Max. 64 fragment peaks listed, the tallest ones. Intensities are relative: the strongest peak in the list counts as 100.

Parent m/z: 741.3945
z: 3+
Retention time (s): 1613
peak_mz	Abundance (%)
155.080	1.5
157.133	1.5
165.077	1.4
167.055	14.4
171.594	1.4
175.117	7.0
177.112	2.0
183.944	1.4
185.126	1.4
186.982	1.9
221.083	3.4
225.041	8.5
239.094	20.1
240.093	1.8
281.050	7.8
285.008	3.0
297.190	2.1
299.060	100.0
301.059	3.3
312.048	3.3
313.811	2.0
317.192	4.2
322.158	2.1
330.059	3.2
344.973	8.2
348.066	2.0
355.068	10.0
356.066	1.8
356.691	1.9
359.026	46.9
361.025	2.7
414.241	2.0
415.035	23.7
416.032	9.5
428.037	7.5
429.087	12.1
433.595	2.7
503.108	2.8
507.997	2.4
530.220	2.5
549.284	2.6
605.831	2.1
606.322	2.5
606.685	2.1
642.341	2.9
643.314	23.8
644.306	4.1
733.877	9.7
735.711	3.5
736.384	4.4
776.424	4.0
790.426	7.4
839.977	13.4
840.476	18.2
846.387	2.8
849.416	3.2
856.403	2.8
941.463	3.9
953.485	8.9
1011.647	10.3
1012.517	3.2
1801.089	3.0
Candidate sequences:
1. [+27.9949]-RRLEEGLSQLAGQIPGGDAAR [25%]
Peak identities: y1 at 175.117, y3 at 317.192, y7 at 643.314, y7²⁺ at 322.158, y10 at 941.463, y11 at 1012.517, b5²⁺ at 356.691, b9²⁺ at 549.284, b10²⁺ at 605.831, b13²⁺ at 733.877, b14²⁺ at 790.426, b18²⁺ at 953.485, precursor-NH3³⁺ at 735.711

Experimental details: Sample: Caulobacter vibrioides NA1000. Sample details: strain: NA1000; material: cells; genotype: wild type; time: exponential phase; medium: PYE; extract: SCX fraction, IMAC phosphopeptide enrichment. Protease for the digest: trypsin. The peptide ions were fragmented by HCD; the mass spectrometer was Q Exactive.